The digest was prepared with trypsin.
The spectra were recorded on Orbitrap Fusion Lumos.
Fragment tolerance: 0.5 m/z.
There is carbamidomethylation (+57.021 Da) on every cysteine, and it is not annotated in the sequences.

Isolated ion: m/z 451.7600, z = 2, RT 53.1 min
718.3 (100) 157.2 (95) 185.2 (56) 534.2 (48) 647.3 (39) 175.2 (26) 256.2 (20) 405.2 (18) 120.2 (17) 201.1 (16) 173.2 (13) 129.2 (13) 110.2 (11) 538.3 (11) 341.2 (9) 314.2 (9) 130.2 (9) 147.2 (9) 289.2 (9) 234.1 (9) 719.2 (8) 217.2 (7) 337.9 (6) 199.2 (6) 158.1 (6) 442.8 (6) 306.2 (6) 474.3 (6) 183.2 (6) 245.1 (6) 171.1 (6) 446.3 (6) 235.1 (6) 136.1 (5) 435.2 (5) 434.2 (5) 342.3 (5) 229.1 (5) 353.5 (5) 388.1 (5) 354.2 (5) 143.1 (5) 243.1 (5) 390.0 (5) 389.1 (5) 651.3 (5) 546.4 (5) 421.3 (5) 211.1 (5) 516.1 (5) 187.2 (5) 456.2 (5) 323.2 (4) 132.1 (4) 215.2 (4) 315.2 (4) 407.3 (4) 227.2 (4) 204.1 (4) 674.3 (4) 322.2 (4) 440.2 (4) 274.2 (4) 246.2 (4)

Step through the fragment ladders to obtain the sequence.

Precursor record: m/z 451.7600 | charge 2+ | neutral mass 901.505 Da.

y ions, from the C-terminus, starting at water plus a proton (19.018):
y1 175.2: +156.2 = R
y2 306.2: +131.0 = M
y3 405.2: +99.0 = V
y4 534.2: +129.0 = E
y5 647.3: +113.1 = L/I
y6 718.3: +71.0 = A
Interval from the last y ion to the full peptide (MH+): 184.2 = a gap that could be A + L/I, or P + S

Reading the b ions from the N-terminus, with a proton (1.007) as the start:
b2 185.2: +184.2 = a gap that could be A + L/I, or P + S
b3 256.2: +71.0 = A

Result: [184.2]ALEVMR, incomplete where a mass is shown. I and L are not distinguished.

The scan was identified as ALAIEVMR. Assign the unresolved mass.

184.2 Da is AL, whose residues add up to 184.121.
Whole peptide: calculated 901.506 Da, measured 901.505.

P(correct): 99%
Ions assigned:
718.3,y6
157.2,a2
185.2,b2
534.2,y4
647.3,y5
175.2,y1
256.2,b3
405.2,y3
341.2,a4
289.2,y2-17
719.2,y6 iso1
306.2,y2
388.1,y3-17